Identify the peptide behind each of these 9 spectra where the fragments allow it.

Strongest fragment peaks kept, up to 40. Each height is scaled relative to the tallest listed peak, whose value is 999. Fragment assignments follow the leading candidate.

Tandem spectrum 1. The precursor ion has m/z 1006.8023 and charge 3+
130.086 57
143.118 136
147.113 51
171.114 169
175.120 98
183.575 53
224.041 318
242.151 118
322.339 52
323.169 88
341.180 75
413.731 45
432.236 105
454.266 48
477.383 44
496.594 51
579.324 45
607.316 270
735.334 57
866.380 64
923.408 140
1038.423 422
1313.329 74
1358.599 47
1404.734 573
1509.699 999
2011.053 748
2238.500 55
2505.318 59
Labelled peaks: nothing assigned
Candidates: none found
Observed mass: 3017.385 Da

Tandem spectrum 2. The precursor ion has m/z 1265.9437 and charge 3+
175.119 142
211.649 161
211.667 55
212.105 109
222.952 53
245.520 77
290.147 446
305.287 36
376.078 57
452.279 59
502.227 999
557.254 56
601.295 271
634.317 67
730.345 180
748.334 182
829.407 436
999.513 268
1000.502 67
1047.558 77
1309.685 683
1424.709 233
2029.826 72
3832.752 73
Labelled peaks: 175.119 = y1; 290.147 = y2; 502.227 = y4; 601.295 = y5; 730.345 = y6; 829.407 = y7; 999.513 = y9; 1309.685 = y12; 1424.709 = y13; 634.317 = b6; 1047.558 = b10; 212.105 = internal PN; 748.334 = internal PFC[+71.0371]TID
Candidates:
  STLFNAITQAGAESANYPFC[+71.0371]TIDPNVGIVEVPDDR	0.90
Observed mass: 3794.809 Da

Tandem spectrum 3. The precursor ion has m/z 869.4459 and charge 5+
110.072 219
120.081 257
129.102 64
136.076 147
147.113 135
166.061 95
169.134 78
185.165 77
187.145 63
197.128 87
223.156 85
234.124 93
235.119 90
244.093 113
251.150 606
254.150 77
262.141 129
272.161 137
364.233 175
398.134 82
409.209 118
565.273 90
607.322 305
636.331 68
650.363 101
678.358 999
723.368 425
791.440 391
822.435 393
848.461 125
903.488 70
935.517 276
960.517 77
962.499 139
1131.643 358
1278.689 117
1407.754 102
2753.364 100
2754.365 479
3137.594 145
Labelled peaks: 147.113 = y1; 262.141 = y2; 409.209 = y3; 636.331 = y5; 723.368 = y6; 822.435 = y7; 935.517 = y8; 1131.643 = y10; 1407.754 = y12; 2754.365 = y24; 251.150 = b2; 364.233 = b3; 607.322 = b6; 678.358 = b7; 791.440 = b8; 848.461 = b9; 962.499 = b10; 129.102 = y1-H2O; 223.156 = a2; 650.363 = a7; 169.134 = internal PV-CO; 197.128 = internal PV; 235.119 = internal PH; 244.093 = internal NE; 254.150 = internal GIT-H2O; 272.161 = internal GIT; 110.072 = imm(H); 120.081 = imm(F); 136.076 = imm(Y)
Candidates:
  LHIDGAAIGNNEGITLPHEELAALYDHAEFPVIVSNLFDK	0.90
Mass error: +0.5 ppm
Explained intensity: 87%
Observed mass: 4342.193 Da

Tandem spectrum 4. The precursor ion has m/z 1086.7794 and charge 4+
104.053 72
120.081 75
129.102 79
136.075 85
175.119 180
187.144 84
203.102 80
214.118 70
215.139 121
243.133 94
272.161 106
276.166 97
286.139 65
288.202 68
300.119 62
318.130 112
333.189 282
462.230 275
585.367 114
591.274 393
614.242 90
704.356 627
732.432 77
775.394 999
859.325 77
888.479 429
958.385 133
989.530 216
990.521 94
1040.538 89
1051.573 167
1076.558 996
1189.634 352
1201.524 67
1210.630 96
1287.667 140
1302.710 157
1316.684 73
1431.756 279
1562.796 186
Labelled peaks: 175.119 = y1; 276.166 = y2; 333.189 = y3; 462.230 = y4; 591.274 = y5; 704.356 = y6; 775.394 = y7; 888.479 = y8; 989.530 = y9; 1076.558 = y10; 1189.634 = y11; 1302.710 = y12; 1431.756 = y13; 203.102 = b2; 318.130 = b3; 1051.573 = b10; 1562.796 = b15; 300.119 = b3-H2O; 1316.684 = b13-H2O; 187.144 = internal TI-CO; 214.118 = internal NV; 215.139 = internal TI; 243.133 = internal EL; 272.161 = internal TGI; 286.139 = internal EGV; 614.242 = internal PGDNTE; 104.053 = imm(M)
Candidates:
  TTDVTGIIHLPEGVEMVM[Oxidation]PGDNTEM[Oxidation]NVELISTIAIEEGTR	0.30
  TTDVTGIIHLPEGVEM[Oxidation]VMPGDNTEM[Oxidation]NVELISTIAIEEGTR	0.30
  TTDVTGIIHLPEGVEM[Oxidation]VM[Oxidation]PGDNTEMNVELISTIAIEEGTR	0.30
Same sequence; the site is what is uncertain.
Observed mass: 4343.088 Da

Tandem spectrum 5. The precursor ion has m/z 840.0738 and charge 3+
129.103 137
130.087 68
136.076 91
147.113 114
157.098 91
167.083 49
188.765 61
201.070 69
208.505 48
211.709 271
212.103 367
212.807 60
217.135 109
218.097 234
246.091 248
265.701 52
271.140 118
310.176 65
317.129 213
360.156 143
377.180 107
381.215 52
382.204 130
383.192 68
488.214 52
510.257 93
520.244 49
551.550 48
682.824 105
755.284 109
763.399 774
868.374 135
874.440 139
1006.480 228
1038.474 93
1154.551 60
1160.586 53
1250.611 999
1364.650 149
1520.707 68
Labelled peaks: nothing assigned
Candidates: unknown
Observed mass: 2517.200 Da

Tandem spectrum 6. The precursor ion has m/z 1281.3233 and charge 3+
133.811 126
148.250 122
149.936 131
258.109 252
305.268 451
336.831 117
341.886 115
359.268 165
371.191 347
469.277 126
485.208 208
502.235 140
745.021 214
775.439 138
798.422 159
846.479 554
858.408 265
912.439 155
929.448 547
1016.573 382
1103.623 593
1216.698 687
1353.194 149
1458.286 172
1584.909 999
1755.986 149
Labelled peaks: 359.268 = y3; 775.439 = y6; 846.479 = y7; 1016.573 = y9; 1103.623 = y10; 1216.698 = y11; 1584.909 = y15; 1755.986 = y17; 258.109 = b2; 371.191 = b3; 502.235 = b4; 858.408 = b7; 929.448 = b8; 485.208 = b4-NH3
Candidates:
  QEIMEQVAPLGPAYQAGTMAGNPASILSGIAC[+71.0371]LEVLK	0.90
Observed mass: 3840.948 Da

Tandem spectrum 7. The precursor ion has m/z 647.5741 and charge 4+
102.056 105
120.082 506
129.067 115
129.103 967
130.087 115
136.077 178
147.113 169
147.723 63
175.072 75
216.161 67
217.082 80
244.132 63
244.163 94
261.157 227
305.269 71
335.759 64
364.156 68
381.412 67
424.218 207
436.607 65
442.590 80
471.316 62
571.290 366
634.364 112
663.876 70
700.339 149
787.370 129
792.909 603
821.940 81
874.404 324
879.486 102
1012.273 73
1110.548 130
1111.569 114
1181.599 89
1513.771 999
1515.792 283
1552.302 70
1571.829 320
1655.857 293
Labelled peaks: nothing assigned
Candidates: none found
Observed mass: 2586.267 Da

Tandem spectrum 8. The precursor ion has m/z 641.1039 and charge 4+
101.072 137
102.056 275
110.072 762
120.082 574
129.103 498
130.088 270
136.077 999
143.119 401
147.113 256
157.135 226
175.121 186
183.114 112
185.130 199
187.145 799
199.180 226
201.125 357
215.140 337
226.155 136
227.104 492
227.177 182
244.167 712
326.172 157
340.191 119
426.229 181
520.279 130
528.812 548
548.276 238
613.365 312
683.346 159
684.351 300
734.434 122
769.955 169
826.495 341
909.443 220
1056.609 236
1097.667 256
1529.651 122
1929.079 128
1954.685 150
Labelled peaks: nothing assigned
Candidates: none found
Observed mass: 2560.386 Da

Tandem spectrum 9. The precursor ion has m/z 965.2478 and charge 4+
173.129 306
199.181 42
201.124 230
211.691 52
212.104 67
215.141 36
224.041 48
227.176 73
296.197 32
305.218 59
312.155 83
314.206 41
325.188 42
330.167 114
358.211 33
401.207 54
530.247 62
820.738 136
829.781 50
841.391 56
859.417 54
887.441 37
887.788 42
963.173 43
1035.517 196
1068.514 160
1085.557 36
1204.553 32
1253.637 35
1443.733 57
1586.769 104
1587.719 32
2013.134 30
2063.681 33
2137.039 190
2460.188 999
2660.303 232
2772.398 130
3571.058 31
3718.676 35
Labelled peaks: 1586.769 = y14; 1068.514 = y19^2; 2460.188 = y22; 820.738 = y22^3; 2660.303 = y24; 887.441 = y24^3; 1443.733 = y26^2; 201.124 = b2; 330.167 = b3; 401.207 = b4; 530.247 = b5; 859.417 = b8; 1085.557 = b10; 312.155 = b3-H2O; 841.391 = b8-H2O; 173.129 = a2; 199.181 = internal IL-CO; 212.104 = internal PN; 215.141 = internal TI; 227.176 = internal IL; 296.197 = internal VPV; 314.206 = internal LLS; 325.188 = internal IPN
Candidates:
  TVEAELDTILLSIPNIPHESVPVGETEDDNVEVRK	0.90
Mass error: +1.0 ppm
Explained intensity: 74%
Observed mass: 3856.962 Da

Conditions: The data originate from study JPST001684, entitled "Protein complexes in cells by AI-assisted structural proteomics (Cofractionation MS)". Sample: Bacillus subtilis subsp. subtilis str. 168. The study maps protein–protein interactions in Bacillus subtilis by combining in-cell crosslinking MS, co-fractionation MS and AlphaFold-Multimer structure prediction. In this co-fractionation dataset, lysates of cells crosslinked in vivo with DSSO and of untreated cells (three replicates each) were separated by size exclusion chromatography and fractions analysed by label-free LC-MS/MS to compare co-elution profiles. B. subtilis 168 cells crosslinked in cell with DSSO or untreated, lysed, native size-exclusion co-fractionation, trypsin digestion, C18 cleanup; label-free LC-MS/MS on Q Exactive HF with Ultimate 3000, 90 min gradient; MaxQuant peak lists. Protein digestion was performed with trypsin.